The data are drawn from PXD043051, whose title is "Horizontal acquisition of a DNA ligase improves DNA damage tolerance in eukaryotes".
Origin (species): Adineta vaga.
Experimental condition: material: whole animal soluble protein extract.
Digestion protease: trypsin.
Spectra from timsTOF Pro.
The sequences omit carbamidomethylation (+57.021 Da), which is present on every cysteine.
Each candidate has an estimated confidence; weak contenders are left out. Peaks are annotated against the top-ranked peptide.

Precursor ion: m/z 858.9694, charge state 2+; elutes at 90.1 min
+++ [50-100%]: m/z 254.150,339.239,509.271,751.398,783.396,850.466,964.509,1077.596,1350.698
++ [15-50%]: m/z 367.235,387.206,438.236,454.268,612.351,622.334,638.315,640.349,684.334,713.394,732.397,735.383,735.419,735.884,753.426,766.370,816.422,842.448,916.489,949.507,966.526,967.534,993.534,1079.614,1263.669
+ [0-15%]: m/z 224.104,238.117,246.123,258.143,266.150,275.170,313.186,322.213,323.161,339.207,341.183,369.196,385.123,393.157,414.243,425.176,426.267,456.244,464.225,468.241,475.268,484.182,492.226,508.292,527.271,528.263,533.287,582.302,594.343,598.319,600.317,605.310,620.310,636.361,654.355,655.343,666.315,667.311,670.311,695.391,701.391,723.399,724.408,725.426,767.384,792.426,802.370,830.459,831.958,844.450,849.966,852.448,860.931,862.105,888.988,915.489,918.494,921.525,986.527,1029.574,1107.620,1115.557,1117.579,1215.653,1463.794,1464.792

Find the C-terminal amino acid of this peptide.
It is lysine (K).

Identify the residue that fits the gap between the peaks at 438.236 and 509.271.
Gap: 71.035 | Match: alanine (A) | Residue mass: 71.037

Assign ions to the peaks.
275.170 (y2 +QK) | 438.236 (y3 +Y) | 509.271 (y4 +A) | 638.315 (y5 +E) | 751.398 (y6 +I) | 850.466 (y7 +V) | 964.509 (y8 +N) | 1077.596 (y9 +L) | 1263.669 (y10 +W) | 1350.698 (y11 +S) | 1463.794 (y12 +I) | 732.397 (y12 2+) | 830.459 (y14 2+ +PV) | 254.150 (b3 +GPV) | 367.235 (b4 +I) | 454.268 (b5 +S) | 640.349 (b6 +W) | 753.426 (b7 +L) | 966.526 (b9 +NV) | 1079.614 (b10 +I) | 258.143 (y2-NH3) | 620.310 (y5-H2O) | 723.399 (y12-H2O 2+) | 622.334 (b6-H2O) | 735.419 (b7-H2O) | 949.507 (b9-NH3) | 339.239 (a4) | 612.351 (a6) | 849.966 (p-H2O 2+) | 456.244 (int(NVIE)) | 967.534 (b9 M+1) | 1464.792 (y12 M+1)

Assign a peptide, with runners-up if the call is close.
GPVISWLNVIEAYQK 0.99

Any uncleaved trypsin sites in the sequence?
Missed cleavages: none.